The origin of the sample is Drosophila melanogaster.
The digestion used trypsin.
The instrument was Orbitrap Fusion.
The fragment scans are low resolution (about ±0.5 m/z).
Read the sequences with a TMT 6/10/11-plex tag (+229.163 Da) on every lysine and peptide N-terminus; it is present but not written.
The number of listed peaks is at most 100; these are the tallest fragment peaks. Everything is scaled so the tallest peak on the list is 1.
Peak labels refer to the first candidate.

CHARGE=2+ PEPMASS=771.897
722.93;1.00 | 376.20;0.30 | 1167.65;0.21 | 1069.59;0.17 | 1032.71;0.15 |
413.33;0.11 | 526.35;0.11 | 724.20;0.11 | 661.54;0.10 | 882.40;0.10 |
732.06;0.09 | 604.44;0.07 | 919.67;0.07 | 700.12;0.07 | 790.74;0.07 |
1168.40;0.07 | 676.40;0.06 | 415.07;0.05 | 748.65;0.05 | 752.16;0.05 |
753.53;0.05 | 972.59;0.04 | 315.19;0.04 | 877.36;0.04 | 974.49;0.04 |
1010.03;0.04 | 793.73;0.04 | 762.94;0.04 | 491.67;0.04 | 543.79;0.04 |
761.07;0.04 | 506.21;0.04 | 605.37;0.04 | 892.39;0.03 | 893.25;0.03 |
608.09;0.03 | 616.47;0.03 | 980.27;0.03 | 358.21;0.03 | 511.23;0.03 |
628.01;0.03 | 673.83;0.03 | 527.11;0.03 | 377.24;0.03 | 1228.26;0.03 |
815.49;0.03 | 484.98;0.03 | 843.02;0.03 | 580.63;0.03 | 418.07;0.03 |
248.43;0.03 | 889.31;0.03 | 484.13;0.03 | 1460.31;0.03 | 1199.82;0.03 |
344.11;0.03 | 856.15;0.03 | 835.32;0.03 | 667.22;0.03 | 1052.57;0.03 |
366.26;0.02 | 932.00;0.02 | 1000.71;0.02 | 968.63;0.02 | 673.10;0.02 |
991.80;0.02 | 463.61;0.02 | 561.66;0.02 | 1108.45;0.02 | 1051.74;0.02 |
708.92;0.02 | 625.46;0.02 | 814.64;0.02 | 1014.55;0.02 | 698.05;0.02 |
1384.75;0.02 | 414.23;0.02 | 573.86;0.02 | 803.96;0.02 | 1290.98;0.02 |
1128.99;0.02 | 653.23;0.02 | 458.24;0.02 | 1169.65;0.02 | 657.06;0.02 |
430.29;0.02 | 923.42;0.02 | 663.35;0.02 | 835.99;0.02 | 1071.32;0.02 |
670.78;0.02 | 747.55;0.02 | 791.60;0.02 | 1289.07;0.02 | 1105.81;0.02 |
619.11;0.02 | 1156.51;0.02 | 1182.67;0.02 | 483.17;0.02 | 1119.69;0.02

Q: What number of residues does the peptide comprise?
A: 9 residues long.

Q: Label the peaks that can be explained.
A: prec-H3PO4^2 = 722.93 | y1 = 376.20 | b8 = 1167.65 | b8-H3PO4 = 1069.59 | y7 = 1032.71 | b2-H3PO4 = 413.33 | b3-H3PO4 = 526.35 | y4 = 661.54 | b5 = 882.40 | y3 = 604.44 | y6 = 919.67 | b4 = 753.53 | y3 M+1 = 605.37 | b2 = 511.23 | y1 M+1 = 377.24 | y8 = 1199.82 | b7 = 1052.57 | b2-H3PO4 M+1 = 414.23

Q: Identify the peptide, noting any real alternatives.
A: NS(+79.97)LEEGLDK - 99%

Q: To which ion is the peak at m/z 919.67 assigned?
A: The ion at m/z 919.67 is y6, corresponding to the last 6 residues (EEGLDK), charge 1+.

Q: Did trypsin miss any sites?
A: It has none.